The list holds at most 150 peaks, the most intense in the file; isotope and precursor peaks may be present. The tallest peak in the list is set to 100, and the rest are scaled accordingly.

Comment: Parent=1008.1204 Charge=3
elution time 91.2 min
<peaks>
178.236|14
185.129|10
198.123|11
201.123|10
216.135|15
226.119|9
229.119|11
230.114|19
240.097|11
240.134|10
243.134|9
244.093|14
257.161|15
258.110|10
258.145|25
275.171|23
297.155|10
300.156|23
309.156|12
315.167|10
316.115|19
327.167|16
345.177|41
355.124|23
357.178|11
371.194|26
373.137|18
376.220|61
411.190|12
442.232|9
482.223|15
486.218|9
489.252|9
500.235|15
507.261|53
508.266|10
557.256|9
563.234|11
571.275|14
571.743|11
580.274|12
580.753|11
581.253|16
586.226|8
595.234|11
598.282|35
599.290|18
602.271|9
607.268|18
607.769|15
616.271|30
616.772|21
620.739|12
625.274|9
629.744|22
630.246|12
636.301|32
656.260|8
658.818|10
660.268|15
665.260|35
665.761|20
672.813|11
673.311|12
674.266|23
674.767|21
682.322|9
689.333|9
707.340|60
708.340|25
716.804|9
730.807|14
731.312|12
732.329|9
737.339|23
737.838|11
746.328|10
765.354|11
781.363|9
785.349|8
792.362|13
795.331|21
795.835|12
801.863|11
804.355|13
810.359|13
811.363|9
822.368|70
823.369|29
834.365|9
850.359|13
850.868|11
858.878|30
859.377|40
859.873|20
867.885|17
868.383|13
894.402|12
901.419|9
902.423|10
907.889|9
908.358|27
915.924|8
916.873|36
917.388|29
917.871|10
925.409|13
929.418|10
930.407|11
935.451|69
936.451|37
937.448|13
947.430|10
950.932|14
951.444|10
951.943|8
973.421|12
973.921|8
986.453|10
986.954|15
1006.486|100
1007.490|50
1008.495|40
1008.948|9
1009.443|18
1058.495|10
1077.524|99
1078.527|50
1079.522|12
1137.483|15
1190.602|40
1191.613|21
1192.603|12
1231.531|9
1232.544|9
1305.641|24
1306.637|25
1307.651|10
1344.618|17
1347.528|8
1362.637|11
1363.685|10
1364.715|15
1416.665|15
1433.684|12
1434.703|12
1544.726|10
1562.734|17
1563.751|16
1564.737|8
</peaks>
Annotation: 185.129 internal-AI; 198.123 b(2)-H2O; 201.123 internal-DL-CO; 216.135 b(2); 229.119 internal-DL; 230.114 internal-TQ; 240.097 internal-EQ-H2O; 243.134 internal-IE; 244.093 internal-QD; 257.161 y(2)-H2O; 258.110 internal-EQ; 258.145 y(2)-NH3; 275.171 y(2); 300.156 internal-DLA; 316.115 internal-DAE; 327.167 b(3)-H2O; 345.177 b(3); 355.124 internal-EQD-H2O; 357.178 internal-QDL; 371.194 internal-IEQ; 373.137 internal-EQD; 376.220 y(3); 442.232 b(4); 486.218 internal-IEQD; 489.252 y(4)-H2O; 507.261 y(4); 508.266 y(4) 13C; 586.226 b(11)-H2O++; 595.234 b(11)++; 598.282 b(6)-H3PO4; 599.290 b(6)-H3PO4 13C; 625.274 b(13)-H3PO4++; 629.744 b(12)-H2O++; 630.246 b(12)-H2O++ 13C; 636.301 y(5); 665.260 b(13)-H2O++; 665.761 b(13)-H2O++ 13C; 674.266 b(13)++; 674.767 b(13)++ 13C; 689.333 y(6)-H2O; 707.340 y(6); 708.340 y(6) 13C; 730.807 b(14)++; 731.312 b(14)++ 13C; 795.331 b(15)++; 795.835 b(15)++ 13C; 804.355 y(7)-H2O; 810.359 b(8)-H3PO4; 811.363 b(8)-H3PO4 13C; 822.368 y(7); 823.369 y(7) 13C; 850.359 b(16)-H2O++; 850.868 b(16)-H2O++ 13C; 867.885 b(17)-H3PO4++; 868.383 b(17)-H3PO4++ 13C; 908.358 b(17)-NH3++; 916.873 b(17)++; 935.451 y(8); 936.451 y(8) 13C; 937.448 y(8) 13C2; 947.430 b(9)-H3PO4; 973.421 b(18)++; 973.921 b(18)++ 13C; 1006.486 y(9); 1007.490 y(9) 13C; 1008.495 y(9) 13C2; 1077.524 y(10); 1078.527 y(10) 13C; 1079.522 y(10) 13C2; 1190.602 y(11); 1191.613 y(11) 13C; 1305.641 y(12); 1306.637 y(12) 13C; 1307.651 y(12) 13C2; 1347.528 b(13); 1362.637 b(14)-H3PO4; 1416.665 y(13)-NH3; 1433.684 y(13); 1544.726 y(14)-H2O; 1562.734 y(14)
Leading candidate: KSEPSS(ph)PDHGSSAIEQDLAALDAEMTQK (0.75); else KSEPS(ph)SPDHGSSAIEQDLAALDAEMTQK (0.20)
The fragments leave the site open.
Precursor neutral mass: 3021.339 Da

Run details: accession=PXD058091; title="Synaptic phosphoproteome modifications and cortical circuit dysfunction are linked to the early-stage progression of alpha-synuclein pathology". The sample analysed here came from Mus musculus. Cortex homogenized in ammonium bicarbonate with inhibitors, acetone precipitated, reduced/alkylated (iodoethanol), barocycler trypsin digestion, C18 desalting, PolyMAC phosphopeptide enrichment; nanoLC C18 160-min gradient, Orbitrap Fusion Lumos DDA HCD. Sample details: strain: C57; material: sensorimotor cortex homogenate; treatment: monomeric alpha-synuclein (control); time: 3 months post-injection; extract: phosphopeptide enrichment (PolyMAC). The digestion used trypsin. Measured on Orbitrap Fusion Lumos (HCD).